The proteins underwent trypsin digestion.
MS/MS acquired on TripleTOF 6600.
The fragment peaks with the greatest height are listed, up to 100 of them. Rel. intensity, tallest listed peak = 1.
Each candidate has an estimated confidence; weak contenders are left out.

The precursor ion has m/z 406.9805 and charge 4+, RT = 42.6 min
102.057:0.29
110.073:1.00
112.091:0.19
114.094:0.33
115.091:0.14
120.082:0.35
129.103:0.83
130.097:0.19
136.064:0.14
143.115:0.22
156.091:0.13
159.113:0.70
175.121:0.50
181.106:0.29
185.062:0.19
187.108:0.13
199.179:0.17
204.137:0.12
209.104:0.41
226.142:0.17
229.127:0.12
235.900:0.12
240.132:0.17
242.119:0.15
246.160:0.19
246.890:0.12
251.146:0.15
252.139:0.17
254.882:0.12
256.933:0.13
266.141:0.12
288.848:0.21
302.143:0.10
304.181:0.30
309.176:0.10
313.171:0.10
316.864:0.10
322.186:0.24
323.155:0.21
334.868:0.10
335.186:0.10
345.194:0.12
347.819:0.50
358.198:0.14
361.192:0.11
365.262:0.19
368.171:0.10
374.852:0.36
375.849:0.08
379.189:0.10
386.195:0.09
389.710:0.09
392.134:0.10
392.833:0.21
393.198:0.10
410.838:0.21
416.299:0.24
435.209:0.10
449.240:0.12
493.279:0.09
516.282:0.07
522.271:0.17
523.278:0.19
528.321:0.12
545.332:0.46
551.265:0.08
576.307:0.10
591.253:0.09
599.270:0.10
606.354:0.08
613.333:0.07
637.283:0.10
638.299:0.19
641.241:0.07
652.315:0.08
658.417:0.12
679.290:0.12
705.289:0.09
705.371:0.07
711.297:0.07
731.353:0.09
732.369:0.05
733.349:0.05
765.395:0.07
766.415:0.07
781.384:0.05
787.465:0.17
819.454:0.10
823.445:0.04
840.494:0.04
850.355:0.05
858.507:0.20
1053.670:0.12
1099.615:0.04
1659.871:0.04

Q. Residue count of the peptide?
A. Peptide length = 15 residues.

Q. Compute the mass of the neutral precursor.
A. Neutral mass: 1623.893 Da; formula: (m/z − 1.00728) × 4.

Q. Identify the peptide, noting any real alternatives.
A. SVALHASTAELEKIR (99%)

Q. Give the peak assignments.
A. 110.073 = immonium H, 159.113 = a2, 175.121 = y1, 187.108 = b2, 240.132 = b3-18, 322.186 = int. ALH, 416.299 = y3, 528.321 = y4-17, 545.332 = y4, 658.417 = y5, 787.465 = y6, 840.494 = y7-18, 858.507 = y7, 1099.615 = y10-18

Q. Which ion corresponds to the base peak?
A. The ion immonium H accounts for m/z 110.073: the immonium ion of histidine.

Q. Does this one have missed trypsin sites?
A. The count is 1, after K13.

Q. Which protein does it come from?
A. Transcriptional regulators (Cgl2527, Q8NMP1), residues 130 to 144.